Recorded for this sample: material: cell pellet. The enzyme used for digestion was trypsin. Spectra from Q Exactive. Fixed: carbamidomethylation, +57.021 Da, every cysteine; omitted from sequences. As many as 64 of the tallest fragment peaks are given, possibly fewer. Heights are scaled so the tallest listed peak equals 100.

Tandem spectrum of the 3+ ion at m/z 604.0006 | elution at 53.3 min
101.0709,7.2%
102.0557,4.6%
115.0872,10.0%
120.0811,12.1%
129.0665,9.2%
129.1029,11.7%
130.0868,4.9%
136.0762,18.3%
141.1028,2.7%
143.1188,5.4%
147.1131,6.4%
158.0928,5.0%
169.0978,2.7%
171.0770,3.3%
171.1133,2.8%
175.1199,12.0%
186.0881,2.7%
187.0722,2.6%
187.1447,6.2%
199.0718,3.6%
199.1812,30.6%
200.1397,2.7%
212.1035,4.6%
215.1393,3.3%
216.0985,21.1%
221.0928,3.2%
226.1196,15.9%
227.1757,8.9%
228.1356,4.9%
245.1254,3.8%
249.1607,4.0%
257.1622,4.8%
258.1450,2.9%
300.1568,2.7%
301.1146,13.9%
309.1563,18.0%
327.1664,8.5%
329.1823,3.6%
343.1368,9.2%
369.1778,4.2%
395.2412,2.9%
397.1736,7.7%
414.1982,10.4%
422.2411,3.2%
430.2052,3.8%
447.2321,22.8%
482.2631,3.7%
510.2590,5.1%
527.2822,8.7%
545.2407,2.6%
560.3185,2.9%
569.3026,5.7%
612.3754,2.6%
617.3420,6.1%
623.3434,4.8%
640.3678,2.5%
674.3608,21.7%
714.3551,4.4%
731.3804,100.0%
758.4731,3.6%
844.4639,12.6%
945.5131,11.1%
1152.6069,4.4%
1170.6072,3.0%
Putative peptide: LLNGELPQTIGGGIGQSR - 99%
Formula: C77H132N24O26
Calculated monoisotopic mass: 1808.9745 Da
Matched intensity: 73%
Cleavages seen: 11 of 17
Protein match: Aspartate--ammonia ligase (asnA, A0AA87TEU9)
Location: 293-310
Stretches of unproven order: N3-E5, P7-Q8, G15-S17
Fragment annotation: immonium Q 101.0709, immonium E 102.0557, internal IG-CO 143.1188, y1-NH3 158.0928, internal IG 171.1133, y1 175.1199, internal GQ 186.0881, internal GE 187.0722, internal TI-CO 187.1447, a2 199.1812, internal LN-CO 200.1397, internal TI 215.1393, internal QS 216.0985, internal PQ 226.1196, b2 227.1757, internal LN 228.1356, y2-NH3 245.1254, internal GEL 300.1568, internal NGE 301.1146, internal PQT-H2O 309.1563, internal PQT 327.1664, internal TIGG 329.1823, internal LNGE 414.1982, y4-NH3 430.2052, y4 447.2321, b5-NH3 510.2590, b5 527.2822, y5 560.3185, a6 612.3754, y6 617.3420, b6-NH3 623.3434, b6 640.3678, y7 674.3608, y8-NH3 714.3551, y8 731.3804, y9 844.4639, y10 945.5131, y12-H2O 1152.6069